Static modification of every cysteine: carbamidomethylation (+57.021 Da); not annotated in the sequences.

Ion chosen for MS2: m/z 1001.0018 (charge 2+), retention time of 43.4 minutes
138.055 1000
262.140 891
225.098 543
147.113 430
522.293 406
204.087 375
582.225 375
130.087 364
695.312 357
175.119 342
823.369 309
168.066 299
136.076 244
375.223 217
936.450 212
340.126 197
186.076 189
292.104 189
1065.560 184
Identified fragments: 130.087 y1-NH3 | 147.113 y1 | 225.098 b2 | 262.140 y2 | 340.126 b3 | 375.223 y3 | 522.293 y4 | 582.225 b5 | 695.312 b6 | 823.369 b7 | 936.450 b8 | 1065.560 y10
Sequences that fit:
1. HSDNQLQLTTGNGLFIDK, 99%
Modified residues: none | Chemical formula: C86H137N25O30 | Theoretical neutral mass: 1999.9963 Da | Explained intensity: 63% | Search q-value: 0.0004 | Measured neutral mass: 1999.989 Da

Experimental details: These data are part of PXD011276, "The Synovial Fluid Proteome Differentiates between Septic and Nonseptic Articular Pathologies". Species sampled: Equus caballus. The sample: material: synovial fluid; health: osteochondrosis; extract: ProteoMiner low-abundance protein enrichment, on-bead tryptic digest. Enzymatic digestion was performed using trypsin. The instrument in this experiment was Q Exactive.